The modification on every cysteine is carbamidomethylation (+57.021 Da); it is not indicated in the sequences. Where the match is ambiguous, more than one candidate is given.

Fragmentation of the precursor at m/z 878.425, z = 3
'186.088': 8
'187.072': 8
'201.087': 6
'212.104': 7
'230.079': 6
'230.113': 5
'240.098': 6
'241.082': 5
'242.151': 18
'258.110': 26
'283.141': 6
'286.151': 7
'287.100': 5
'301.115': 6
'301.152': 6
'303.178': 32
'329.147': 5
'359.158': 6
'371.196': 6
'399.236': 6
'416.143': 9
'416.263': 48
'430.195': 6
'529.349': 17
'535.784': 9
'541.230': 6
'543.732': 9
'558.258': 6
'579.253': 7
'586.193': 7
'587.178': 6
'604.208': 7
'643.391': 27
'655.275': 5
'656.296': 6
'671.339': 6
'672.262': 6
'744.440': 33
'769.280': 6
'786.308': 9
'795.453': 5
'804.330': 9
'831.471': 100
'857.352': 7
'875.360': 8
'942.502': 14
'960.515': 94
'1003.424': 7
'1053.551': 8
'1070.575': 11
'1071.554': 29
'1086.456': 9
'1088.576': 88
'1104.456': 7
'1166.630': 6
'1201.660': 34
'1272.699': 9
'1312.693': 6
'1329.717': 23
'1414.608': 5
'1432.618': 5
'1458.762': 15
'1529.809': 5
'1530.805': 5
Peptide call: N(+0.98)ANDGMSLAQTAEGALQESTNILQR
ID confidence: 0.80
Not ruled out: NAN(+0.98)DGMSLAQTAEGALQESTNILQR (prob. 0.20)
Same sequence; the site is what is uncertain.
Protein match: Flagellin (fliC, Q884Y7); Location: 67-91; Measured neutral mass: 2632.253 Da
Matched peaks, assuming the first: 303.178 = y(2)+; 416.263 = y(3)+; 529.349 = y(4)+; 643.391 = y(5)+; 744.440 = y(6)+; 831.471 = y(7)+; 960.515 = y(8)+; 1088.576 = y(9)+; 1201.660 = y(10)+; 1272.699 = y(11)+; 1329.717 = y(12)+; 1458.762 = y(13)+; 1529.809 = y(14)+; 187.072 = b(2)+; 301.115 = b(3)+; 416.143 = b(4)+; 604.208 = b(6)+; 804.330 = b(8)+; 875.360 = b(9)+; 1003.424 = b(10)+; 1432.618 = b(15)+; 286.151 = y(2)-NH3+; 399.236 = y(3)-NH3+; 942.502 = y(8)-H2O+; 1071.554 = y(9)-NH3+; 535.784 = y(9)-H2O++; 1312.693 = y(12)-NH3+; 586.193 = b(6)-H2O+; 587.178 = b(6)-NH3+; 786.308 = b(8)-H2O+; 857.352 = b(9)-H2O+; 1086.456 = b(11)-H2O+; 1414.608 = b(15)-H2O+; 186.088 = AN internal; 201.087 = AE internal; 212.104 = QT-H2O internal; 230.079 = ND internal; 230.113 = QT internal; 240.098 = QE-H2O internal; 242.151 = LQ internal; 258.110 = QE internal; 283.141 = AQT-H2O internal; 287.100 = NDG internal; 301.152 = AQT internal; 329.147 = AEGA internal; 359.158 = TAEG internal; 371.196 = LQE internal; 430.195 = QTAE internal; 1530.805 = y(14)+ isotope

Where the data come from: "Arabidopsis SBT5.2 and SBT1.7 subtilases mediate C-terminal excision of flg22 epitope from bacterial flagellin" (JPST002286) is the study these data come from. The sample: organism: Arabidopsis thaliana; strain: Columbia; material: submerged culture medium; genotype: wild type; medium: B5 liquid medium with 1% sucrose; extract: Lys-C/trypsin digest. Peptides were produced with trypsin as the protease. How were the spectra acquired? On Q Exactive, using HCD.